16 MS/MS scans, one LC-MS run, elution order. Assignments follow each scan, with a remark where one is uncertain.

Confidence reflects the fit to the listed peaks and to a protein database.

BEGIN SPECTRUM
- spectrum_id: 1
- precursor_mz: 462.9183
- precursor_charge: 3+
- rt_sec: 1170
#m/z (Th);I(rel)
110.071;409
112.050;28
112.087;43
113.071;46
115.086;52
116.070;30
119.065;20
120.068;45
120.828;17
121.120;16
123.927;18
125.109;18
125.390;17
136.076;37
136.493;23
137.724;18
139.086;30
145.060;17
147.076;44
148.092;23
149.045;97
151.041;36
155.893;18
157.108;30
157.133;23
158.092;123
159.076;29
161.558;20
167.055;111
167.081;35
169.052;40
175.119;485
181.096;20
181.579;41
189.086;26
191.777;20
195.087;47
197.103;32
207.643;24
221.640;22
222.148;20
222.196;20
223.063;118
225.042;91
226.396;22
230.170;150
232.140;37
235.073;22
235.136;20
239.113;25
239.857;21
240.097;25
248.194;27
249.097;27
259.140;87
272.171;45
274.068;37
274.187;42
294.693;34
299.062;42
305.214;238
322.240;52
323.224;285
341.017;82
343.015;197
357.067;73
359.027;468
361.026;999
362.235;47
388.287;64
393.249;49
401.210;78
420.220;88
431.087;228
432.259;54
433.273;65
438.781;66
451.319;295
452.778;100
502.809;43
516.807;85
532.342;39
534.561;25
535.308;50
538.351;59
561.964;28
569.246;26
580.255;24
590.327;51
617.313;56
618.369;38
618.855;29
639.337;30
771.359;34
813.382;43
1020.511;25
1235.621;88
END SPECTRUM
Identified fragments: none
Possible identities: unknown
Precursor neutral mass: 1385.733 Da

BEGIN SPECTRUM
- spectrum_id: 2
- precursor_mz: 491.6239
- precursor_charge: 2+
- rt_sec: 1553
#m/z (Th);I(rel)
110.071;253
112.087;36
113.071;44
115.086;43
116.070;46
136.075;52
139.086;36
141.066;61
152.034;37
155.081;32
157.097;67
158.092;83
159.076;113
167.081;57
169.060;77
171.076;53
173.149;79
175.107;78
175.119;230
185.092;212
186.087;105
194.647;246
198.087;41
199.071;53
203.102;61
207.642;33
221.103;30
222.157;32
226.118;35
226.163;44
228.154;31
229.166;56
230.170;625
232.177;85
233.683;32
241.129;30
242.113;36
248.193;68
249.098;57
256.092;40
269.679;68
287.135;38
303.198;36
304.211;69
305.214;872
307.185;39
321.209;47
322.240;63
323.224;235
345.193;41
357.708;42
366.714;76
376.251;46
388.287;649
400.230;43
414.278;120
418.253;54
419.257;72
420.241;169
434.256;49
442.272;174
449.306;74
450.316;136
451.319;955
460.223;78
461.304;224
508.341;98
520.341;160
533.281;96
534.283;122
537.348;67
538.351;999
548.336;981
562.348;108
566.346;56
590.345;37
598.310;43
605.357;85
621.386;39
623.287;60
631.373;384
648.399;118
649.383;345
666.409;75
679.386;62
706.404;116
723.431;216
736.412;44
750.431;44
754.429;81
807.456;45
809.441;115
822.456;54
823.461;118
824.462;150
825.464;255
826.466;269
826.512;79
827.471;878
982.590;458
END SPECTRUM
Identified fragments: none
Possible identities: unidentified
Precursor neutral mass: 981.233 Da

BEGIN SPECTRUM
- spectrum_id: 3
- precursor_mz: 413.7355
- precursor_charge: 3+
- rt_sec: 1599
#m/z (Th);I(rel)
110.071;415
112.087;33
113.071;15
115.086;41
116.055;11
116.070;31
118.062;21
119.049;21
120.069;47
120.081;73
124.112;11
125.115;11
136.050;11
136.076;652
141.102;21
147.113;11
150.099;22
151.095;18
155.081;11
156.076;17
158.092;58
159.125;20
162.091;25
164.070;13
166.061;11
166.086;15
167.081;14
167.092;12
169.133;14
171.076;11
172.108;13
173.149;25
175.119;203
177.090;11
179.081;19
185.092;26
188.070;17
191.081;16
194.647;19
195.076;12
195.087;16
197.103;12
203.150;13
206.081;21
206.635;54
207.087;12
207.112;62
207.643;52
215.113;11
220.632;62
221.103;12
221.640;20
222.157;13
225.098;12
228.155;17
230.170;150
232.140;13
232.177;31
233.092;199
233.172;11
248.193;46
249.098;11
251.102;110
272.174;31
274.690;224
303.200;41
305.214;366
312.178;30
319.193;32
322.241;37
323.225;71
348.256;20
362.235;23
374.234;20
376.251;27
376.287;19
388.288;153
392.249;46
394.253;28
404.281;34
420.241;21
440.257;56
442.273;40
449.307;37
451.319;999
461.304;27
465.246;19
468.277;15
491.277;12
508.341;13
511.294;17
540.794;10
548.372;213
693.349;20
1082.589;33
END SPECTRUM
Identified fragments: none
Possible identities: not identified
Precursor neutral mass: 1238.185 Da

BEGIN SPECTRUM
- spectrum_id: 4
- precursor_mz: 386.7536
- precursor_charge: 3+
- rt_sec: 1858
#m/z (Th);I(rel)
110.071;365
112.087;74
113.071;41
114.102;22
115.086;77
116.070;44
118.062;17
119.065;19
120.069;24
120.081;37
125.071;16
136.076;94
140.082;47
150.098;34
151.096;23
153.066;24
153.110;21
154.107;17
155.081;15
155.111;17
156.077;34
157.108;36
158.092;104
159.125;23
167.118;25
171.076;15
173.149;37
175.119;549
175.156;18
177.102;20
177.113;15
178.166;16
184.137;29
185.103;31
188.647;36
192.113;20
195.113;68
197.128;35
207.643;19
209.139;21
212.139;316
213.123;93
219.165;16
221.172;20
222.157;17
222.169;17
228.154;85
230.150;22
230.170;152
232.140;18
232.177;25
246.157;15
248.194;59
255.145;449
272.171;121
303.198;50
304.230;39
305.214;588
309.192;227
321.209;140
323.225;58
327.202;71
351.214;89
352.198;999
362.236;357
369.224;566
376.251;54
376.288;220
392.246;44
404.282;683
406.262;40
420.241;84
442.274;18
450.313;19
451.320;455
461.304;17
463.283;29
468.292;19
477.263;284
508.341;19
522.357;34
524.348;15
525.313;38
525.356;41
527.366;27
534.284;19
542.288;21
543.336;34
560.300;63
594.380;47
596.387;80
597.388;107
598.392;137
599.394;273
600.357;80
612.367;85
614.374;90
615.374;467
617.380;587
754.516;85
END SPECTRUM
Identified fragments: none
Possible identities: unassigned
Precursor neutral mass: 1157.239 Da

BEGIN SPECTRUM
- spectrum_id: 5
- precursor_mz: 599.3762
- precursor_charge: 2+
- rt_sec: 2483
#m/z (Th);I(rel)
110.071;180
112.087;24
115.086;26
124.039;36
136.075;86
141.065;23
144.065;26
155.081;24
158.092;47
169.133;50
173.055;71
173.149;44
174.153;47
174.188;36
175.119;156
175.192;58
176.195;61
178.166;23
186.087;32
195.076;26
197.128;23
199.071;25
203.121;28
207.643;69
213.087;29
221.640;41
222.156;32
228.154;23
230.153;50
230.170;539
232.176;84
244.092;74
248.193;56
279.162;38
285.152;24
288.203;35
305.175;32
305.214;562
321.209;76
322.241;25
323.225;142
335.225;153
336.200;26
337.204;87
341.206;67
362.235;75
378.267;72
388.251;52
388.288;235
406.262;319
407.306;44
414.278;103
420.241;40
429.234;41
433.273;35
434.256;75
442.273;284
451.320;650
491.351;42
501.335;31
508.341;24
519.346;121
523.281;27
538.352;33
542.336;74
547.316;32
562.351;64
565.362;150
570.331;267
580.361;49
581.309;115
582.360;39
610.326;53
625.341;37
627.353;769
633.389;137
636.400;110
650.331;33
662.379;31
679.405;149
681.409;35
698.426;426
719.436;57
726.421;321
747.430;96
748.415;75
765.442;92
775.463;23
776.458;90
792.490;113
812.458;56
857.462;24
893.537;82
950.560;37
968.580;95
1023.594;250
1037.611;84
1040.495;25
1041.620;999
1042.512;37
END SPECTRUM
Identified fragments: none
Possible identities: no reliable match
Precursor neutral mass: 1196.738 Da

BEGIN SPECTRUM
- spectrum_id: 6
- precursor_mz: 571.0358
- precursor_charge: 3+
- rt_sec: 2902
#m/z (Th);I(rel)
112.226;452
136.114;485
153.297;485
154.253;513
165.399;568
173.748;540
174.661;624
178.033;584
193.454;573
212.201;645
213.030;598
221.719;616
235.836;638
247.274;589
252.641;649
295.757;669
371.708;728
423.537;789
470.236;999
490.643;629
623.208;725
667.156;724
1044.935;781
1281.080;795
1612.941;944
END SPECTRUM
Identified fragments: none
Possible identities: no reliable match
Precursor neutral mass: 1710.086 Da

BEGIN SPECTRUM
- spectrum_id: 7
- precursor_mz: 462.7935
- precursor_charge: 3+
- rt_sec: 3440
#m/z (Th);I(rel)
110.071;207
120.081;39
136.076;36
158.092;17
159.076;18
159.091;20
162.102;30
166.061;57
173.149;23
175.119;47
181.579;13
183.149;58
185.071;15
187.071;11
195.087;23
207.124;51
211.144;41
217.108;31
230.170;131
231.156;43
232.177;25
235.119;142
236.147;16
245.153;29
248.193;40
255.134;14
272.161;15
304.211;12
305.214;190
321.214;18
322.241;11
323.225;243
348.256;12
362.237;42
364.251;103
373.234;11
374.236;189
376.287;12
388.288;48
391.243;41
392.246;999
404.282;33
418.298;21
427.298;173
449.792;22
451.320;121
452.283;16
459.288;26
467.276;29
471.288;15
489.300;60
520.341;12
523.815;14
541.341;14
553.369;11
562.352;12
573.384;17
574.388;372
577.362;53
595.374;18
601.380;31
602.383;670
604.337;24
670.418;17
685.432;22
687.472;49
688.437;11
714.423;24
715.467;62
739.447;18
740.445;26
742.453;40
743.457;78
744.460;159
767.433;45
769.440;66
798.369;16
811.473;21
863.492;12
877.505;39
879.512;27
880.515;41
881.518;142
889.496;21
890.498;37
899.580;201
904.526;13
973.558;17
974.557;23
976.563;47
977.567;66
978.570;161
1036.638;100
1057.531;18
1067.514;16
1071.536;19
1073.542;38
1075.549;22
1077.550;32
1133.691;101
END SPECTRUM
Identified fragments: none
Possible identities: unknown
Precursor neutral mass: 1385.359 Da

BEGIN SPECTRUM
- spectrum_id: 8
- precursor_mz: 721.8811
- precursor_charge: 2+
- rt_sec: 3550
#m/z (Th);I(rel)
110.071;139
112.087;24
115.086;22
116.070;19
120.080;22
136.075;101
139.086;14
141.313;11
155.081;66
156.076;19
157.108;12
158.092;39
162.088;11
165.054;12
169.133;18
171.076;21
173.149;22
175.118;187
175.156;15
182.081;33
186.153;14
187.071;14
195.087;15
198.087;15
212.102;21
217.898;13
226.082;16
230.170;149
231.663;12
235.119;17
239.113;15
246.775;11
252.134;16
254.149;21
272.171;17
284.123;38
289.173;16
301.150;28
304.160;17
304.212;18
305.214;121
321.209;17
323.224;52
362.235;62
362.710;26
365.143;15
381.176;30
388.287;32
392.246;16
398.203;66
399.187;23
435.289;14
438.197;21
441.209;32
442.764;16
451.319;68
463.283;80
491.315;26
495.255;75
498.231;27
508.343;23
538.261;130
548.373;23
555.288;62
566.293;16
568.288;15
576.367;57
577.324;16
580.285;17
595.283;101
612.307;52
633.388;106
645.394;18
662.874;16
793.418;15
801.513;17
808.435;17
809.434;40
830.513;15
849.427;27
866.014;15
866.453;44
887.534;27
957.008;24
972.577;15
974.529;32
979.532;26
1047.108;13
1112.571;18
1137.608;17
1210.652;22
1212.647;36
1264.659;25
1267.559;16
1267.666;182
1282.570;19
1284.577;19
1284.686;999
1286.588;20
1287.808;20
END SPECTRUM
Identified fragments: none
Possible identities: unassigned
Precursor neutral mass: 1441.748 Da

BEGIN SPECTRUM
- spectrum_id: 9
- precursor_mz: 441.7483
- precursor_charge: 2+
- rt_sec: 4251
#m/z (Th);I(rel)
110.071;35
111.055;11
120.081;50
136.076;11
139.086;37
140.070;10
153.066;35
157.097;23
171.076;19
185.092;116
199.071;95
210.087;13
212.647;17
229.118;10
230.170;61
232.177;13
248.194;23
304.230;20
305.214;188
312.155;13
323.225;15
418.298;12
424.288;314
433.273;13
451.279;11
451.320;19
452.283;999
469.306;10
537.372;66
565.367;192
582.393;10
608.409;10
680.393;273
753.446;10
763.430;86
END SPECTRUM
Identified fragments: none
Possible identities: no reliable match
Precursor neutral mass: 881.482 Da

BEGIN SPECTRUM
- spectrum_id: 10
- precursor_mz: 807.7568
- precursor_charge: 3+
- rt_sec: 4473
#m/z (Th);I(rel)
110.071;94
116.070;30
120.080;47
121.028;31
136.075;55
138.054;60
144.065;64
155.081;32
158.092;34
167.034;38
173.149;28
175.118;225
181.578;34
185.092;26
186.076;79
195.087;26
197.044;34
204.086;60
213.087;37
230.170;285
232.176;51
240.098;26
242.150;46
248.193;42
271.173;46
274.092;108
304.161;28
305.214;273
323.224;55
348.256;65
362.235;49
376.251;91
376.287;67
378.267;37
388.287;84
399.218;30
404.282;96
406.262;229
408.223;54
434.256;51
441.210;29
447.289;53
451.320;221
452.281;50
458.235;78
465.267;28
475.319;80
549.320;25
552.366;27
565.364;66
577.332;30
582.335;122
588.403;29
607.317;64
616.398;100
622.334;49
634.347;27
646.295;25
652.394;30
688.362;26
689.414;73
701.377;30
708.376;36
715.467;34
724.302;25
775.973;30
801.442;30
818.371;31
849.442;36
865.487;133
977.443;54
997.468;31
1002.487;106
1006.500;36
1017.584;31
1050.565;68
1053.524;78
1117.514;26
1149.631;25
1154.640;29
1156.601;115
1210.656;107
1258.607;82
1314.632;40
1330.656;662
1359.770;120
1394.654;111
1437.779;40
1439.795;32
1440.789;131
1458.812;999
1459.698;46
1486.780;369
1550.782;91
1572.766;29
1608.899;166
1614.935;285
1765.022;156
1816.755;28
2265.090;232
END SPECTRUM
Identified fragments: none
Possible identities: not identified
Precursor neutral mass: 2420.249 Da

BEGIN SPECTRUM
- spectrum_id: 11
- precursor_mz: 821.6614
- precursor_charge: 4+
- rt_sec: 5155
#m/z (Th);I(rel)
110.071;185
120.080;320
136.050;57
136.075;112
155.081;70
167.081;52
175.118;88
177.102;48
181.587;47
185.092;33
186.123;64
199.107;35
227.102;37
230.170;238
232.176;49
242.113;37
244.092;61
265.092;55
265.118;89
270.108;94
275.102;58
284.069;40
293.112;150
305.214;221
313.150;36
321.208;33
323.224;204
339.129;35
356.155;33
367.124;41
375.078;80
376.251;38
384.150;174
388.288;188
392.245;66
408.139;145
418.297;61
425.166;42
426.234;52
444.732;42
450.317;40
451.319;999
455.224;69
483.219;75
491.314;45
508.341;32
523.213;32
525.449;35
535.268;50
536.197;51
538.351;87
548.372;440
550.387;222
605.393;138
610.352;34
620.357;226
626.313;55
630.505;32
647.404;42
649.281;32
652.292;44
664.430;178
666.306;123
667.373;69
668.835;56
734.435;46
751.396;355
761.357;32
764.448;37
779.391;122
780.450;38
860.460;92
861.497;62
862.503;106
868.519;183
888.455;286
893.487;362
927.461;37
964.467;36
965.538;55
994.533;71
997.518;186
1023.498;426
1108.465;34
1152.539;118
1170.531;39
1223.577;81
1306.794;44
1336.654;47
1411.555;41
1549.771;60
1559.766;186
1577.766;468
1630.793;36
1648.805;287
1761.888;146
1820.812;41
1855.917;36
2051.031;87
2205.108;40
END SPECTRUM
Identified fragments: none
Possible identities: unknown
Precursor neutral mass: 3282.616 Da

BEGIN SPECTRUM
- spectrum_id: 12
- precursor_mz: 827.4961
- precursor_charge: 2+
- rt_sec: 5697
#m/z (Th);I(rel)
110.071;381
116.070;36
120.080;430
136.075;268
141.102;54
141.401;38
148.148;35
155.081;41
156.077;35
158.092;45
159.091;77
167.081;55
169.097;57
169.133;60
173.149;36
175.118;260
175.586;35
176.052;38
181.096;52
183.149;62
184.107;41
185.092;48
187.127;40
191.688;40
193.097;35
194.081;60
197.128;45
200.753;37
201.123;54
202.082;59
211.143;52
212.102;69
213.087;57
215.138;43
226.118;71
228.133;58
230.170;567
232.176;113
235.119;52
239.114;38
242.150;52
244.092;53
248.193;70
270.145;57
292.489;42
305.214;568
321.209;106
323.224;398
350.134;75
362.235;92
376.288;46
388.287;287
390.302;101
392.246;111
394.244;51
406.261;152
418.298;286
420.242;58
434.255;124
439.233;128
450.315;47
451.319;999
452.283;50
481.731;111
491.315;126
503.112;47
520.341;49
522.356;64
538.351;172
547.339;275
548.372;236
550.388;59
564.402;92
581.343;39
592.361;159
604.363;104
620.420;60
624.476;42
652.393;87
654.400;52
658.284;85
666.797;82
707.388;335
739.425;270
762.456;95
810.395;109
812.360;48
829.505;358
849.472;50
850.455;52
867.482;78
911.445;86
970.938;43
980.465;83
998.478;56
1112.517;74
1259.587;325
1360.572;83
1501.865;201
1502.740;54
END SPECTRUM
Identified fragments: none
Possible identities: no reliable match
Precursor neutral mass: 1652.978 Da

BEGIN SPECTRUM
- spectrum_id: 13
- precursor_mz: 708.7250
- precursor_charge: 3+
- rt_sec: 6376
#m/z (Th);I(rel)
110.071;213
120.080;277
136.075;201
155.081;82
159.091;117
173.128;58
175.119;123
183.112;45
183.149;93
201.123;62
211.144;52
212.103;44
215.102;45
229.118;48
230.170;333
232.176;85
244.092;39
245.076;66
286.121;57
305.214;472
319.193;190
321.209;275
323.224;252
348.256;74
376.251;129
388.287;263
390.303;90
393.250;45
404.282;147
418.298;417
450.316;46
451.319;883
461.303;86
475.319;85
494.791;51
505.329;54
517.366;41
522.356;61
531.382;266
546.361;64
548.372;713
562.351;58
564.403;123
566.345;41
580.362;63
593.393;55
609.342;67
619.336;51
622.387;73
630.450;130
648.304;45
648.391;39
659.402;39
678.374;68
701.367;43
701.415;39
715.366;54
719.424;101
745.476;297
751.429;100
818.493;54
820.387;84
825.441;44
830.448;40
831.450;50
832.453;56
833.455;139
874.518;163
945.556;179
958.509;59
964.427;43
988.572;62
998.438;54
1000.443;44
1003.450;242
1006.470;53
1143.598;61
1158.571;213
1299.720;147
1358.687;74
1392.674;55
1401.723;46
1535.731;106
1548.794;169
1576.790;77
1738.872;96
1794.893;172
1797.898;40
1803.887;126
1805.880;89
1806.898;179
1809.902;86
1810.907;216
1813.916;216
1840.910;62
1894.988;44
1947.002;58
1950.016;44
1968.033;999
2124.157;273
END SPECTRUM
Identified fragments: none
Possible identities: unknown
Precursor neutral mass: 2123.153 Da

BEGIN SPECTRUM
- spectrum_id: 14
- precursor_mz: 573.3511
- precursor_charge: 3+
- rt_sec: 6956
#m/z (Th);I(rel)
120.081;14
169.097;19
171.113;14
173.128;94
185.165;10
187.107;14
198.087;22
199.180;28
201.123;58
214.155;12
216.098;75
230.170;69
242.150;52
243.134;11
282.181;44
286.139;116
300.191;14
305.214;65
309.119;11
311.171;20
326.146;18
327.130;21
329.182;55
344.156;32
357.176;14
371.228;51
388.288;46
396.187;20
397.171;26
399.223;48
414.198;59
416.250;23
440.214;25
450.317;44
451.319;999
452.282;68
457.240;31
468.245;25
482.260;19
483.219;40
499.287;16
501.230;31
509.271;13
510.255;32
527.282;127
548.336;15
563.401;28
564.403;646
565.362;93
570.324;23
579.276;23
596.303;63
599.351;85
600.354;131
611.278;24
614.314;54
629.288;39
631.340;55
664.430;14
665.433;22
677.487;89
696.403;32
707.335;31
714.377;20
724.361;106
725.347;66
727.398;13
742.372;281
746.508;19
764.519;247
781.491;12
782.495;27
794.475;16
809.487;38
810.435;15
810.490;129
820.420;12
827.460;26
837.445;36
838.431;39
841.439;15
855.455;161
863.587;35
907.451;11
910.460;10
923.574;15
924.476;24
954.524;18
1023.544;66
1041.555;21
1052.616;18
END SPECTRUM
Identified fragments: none
Possible identities: none found
Precursor neutral mass: 1717.031 Da

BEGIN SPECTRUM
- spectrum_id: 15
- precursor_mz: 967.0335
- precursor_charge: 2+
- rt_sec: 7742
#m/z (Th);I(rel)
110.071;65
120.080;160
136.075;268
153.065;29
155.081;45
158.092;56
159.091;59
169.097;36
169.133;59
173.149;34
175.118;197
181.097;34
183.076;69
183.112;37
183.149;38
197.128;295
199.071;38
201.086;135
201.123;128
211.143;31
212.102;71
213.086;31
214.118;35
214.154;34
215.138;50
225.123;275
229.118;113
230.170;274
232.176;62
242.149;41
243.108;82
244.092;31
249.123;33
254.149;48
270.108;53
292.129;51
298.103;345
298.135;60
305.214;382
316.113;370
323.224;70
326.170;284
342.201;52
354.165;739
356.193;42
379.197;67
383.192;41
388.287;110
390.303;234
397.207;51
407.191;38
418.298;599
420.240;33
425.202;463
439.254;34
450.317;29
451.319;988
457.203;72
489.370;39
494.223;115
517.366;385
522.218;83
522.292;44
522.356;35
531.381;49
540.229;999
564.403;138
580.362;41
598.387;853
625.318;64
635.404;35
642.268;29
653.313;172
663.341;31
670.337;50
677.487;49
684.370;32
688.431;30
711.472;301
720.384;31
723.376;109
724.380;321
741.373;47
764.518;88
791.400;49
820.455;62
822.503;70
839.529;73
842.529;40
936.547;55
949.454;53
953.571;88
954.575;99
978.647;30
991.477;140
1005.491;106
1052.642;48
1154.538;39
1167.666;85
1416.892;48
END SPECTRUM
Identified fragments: none
Possible identities: no peptide assigned
Precursor neutral mass: 1932.052 Da

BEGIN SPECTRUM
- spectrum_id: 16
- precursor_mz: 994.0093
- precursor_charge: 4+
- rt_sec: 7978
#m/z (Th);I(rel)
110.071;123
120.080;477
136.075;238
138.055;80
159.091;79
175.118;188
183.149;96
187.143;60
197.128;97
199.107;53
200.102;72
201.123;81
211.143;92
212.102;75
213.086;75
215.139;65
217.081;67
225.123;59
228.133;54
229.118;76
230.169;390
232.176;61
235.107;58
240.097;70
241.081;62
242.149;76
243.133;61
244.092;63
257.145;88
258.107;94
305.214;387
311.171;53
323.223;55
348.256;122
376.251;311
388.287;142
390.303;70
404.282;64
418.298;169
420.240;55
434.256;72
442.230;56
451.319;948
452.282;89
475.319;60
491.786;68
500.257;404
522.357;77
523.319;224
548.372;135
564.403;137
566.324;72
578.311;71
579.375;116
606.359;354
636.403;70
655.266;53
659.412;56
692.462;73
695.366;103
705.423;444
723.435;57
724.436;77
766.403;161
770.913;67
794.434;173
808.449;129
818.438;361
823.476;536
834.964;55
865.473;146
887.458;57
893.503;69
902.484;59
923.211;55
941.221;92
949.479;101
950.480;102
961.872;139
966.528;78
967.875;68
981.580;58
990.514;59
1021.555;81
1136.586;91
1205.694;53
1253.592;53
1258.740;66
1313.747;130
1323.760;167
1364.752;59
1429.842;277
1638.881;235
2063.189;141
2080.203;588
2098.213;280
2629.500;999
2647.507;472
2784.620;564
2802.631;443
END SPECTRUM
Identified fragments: none
Possible identities: unassigned
Precursor neutral mass: 3972.008 Da

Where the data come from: Sample organism: Mus musculus. Sample details: material: chondrocytes; extract: total protein (unenriched); fraction: 01. The protease here was trypsin. Measurements were performed with Orbitrap Fusion Lumos as the instrument.